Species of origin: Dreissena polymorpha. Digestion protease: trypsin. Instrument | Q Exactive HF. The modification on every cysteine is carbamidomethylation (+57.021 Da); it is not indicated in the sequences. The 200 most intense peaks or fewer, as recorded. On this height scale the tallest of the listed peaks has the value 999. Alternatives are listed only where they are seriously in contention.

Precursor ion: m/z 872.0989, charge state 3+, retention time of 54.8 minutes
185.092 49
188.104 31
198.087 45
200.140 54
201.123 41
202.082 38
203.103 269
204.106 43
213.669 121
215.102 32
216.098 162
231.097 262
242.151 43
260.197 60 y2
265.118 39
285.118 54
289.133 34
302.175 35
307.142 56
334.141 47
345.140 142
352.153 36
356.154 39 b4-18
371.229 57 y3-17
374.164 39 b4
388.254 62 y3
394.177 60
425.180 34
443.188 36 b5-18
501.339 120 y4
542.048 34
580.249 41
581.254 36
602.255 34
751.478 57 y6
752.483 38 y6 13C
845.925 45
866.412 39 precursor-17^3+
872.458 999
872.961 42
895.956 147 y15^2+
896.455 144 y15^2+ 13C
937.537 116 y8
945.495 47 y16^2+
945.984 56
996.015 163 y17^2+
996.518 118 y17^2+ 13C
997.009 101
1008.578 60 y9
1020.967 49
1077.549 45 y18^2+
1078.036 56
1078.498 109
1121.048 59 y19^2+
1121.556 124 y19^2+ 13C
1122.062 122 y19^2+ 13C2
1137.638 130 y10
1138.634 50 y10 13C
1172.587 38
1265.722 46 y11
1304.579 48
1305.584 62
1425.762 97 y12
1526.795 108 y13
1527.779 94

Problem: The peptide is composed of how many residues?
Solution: It has 23 residues.

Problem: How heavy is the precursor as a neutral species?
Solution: 2613.275 Da, where the mass equals 3 times (m/z − 1.00728).

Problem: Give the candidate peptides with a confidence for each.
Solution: ASNTSYTVTYTCKEAGEHLLQIK
Assignment confidence: 99%

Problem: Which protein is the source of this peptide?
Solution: Filamin-A (DPMN_032751, A0A9D4RKE0), residues 812 to 834.

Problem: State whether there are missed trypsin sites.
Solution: Uncut after K13; total 1.